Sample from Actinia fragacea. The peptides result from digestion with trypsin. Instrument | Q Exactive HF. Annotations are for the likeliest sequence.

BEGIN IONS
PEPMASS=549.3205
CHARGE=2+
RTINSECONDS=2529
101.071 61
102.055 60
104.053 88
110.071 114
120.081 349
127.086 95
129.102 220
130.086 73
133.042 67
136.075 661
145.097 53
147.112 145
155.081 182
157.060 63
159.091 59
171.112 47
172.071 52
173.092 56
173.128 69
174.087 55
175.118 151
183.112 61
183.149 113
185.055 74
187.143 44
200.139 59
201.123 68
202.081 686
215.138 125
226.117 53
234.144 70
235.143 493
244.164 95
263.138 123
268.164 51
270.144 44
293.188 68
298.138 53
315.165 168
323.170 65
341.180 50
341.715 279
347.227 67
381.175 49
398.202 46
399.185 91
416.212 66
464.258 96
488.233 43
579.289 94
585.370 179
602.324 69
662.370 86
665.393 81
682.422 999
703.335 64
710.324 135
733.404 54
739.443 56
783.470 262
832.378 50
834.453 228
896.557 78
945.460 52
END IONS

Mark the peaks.
682.422,y6
202.081,b2
341.715,y6 2+
783.470,y7
585.370,y5
315.165,b3
175.118,y1
399.185,b4-NH3
665.393,y6-NH3
896.557,y8
185.055,b2-NH3
293.188,y5 2+
416.212,b4
174.087,a2
298.138,b3-NH3
398.202,b4-H2O

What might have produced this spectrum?
SNLTPPVTLR
Confidence: 0.99

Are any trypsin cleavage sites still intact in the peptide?
Missed cleavages: none.

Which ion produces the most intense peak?
Identity of m/z 682.422: y6 - the last 6 residues (PPVTLR), charge 1+.